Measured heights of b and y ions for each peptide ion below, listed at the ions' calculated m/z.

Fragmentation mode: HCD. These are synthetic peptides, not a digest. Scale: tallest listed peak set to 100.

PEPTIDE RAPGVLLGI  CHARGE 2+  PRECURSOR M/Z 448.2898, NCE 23
132.102	15	y1
189.123	57	y2
228.146	3	b2
297.690	13	b6(2+)
302.207	19	y3
354.232	16	b7(2+)
382.742	16	b8(2+)
415.292	4	y4
481.288	27	b5
594.372	100	b6
668.434	2	y7
707.456	74	b7
764.478	34	b8

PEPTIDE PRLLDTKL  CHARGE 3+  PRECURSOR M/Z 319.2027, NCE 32
127.584	2	b2(2+)
132.102	7	y1
184.126	3	b3(2+)
240.668	1	b4(2+)
254.161	100	b2
260.197	18	y2
298.182	8	b5(2+)
361.245	7	y3
367.245	24	b3
476.271	5	y4
480.329	5	b4
595.356	24	b5
696.404	1	b6

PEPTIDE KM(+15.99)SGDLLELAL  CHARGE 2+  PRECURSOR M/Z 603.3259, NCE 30
132.102	14	y1
203.139	33	y2
276.138	1	b2
316.223	5	y3
381.197	11	b7(2+)
445.266	1	y4
445.718	39	b8(2+)
502.260	19	b9(2+)
535.218	3	b5
537.779	6	b10(2+)
648.302	17	b6
761.386	22	b7
890.429	100	b8
1003.513	24	b9
1074.550	8	b10

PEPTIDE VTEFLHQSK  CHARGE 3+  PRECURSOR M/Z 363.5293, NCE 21
147.113	3	y1
201.123	7	b2
234.145	5	y2
250.135	2	y4(2+)
306.677	2	y5(2+)
362.203	5	y3
380.211	12	y6(2+)
444.732	20	y7(2+)
495.256	100	y8(2+)
499.262	17	y4
612.346	10	y5
759.415	22	y6
888.457	1	y7

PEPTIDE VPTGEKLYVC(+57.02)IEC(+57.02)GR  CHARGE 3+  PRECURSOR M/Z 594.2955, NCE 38
175.119	14	y1
197.128	12	b2
232.140	9	y2
392.171	41	y3
397.668	4	y6(2+)
444.745	2	b8(2+)
484.240	3	b5
521.214	65	y4
574.294	1	b10(2+)
612.335	4	b6
634.298	52	y5
649.323	9	y10(2+)
695.358	1	b12(2+)
713.844	1	y11(2+)
725.419	5	b7
742.355	5	y12(2+)
792.879	11	y13(2+)
794.328	100	y6
841.405	3	y14(2+)
888.483	8	b8
893.397	56	y7
1056.460	69	y8
1169.544	34	y9
1297.639	5	y10
1483.703	2	y12

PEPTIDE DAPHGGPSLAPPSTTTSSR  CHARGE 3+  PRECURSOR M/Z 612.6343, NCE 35
175.119	22	y1
187.071	2	b2
262.151	2	y2
284.124	2	b3
360.159	2	b8(2+)
416.701	4	b9(2+)
418.709	25	y8(2+)
421.183	5	b4
450.231	4	y4
452.220	2	b10(2+)
467.235	100	y9(2+)
478.204	5	b5
535.226	6	b6
549.272	1	b12(2+)
551.278	5	y5
559.296	1	y11(2+)
652.326	7	y6
719.311	10	b8
739.358	14	y7
832.395	13	b9
836.411	41	y8
903.432	21	b10
933.464	22	y9
1004.501	1	y10

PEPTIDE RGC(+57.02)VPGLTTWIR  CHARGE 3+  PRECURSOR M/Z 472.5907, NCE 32
175.119	18	y1
187.584	6	b3(2+)
214.130	3	b2
237.118	2	b4(2+)
285.644	5	b5(2+)
288.169	2	y4(2+)
288.203	12	y2
314.155	4	b6(2+)
374.160	38	b3
421.221	2	b8(2+)
472.272	19	y8(2+)
473.229	77	b4
474.282	35	y3
575.330	47	y4
627.303	100	b6
676.378	70	y5
740.387	25	b7
789.462	10	y6
841.435	2	b8
846.483	26	y7
943.536	13	y8

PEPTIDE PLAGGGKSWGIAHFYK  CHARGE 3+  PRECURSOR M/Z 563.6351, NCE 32
147.113	16	y1
211.144	32	b2
282.181	7	b3
310.176	15	y2
333.174	1	y5(2+)
418.227	2	y7(2+)
453.246	1	b6
457.245	11	y3
511.266	2	y8(2+)
548.301	4	b12(2+)
554.782	3	y9(2+)
581.341	3	b7
594.303	10	y4
616.830	6	b13(2+)
618.830	2	y10(2+)
647.341	3	y11(2+)
665.341	14	y5
668.373	2	b8
675.851	8	y12(2+)
690.365	5	b14(2+)
704.362	27	y13(2+)
739.881	100	y14(2+)
771.896	3	b15(2+)
778.425	4	y6
796.423	35	y15(2+)
835.446	19	y7
854.452	2	b9
911.473	2	b10
1021.525	8	y8
1095.595	1	b12
1108.557	15	y9